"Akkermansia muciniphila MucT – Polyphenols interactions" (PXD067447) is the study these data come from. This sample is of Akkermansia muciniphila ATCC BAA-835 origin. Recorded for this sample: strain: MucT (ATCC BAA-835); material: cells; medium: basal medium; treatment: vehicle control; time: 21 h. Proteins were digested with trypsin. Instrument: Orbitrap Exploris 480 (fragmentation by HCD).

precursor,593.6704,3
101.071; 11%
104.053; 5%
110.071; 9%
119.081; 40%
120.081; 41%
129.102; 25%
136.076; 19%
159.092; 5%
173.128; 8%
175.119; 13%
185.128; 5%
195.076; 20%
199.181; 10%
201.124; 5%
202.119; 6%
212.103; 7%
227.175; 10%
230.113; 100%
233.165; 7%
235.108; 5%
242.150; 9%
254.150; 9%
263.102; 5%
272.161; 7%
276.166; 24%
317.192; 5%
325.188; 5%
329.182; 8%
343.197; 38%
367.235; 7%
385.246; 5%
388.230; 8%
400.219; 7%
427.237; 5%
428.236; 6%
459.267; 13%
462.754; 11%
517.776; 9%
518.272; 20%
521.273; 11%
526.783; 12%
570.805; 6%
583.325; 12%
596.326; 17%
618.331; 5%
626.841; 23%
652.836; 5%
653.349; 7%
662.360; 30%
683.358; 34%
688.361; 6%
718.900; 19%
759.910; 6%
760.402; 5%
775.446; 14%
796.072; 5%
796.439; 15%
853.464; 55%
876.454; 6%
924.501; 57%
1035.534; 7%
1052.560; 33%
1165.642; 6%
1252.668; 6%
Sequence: TQLLASLQAGLSHAAAAR (confidence 99%)
Mods: none
Molecular formula: C76H131N25O24
Precursor error: +5.3 ppm
Backbone bonds with an ion: 15 of 17
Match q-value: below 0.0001
From protein: Exodeoxyribonuclease 7 large subunit (xseA, B2UMI1)
Protein positions: 369-386
Species: Akkermansia muciniphila
Annotation:
imm. Q 101.071
imm. H 110.071
internal SL-CO 173.128
y1 175.119
internal LA 185.128
internal LL-CO 199.181
internal SL 201.124
a2 202.119
b2-H2O 212.103
internal LL 227.175
b2 230.113
internal QL 242.150
internal LAS-H2O 254.150
internal LAS 272.161
y3 317.192
b3-H2O 325.188
internal SLQ 329.182
b3 343.197
internal LLAS 385.246
y4 388.230
internal ASLQ 400.219
y9++ 427.237
y5 459.267
y10++ 462.754
y11-H2O++ 517.776
y11-NH3++ 518.272
y11++ 526.783
y12++ 583.325
y6 596.326
y13-NH3++ 618.331
y13++ 626.841
y14-H2O++ 653.349
y14++ 662.360
y7 683.358
y15++ 718.900
y16++ 775.446
y8 796.439
y9 853.464
y10 924.501
y11-NH3 1035.534
y11 1052.560
y12 1165.642
y13 1252.668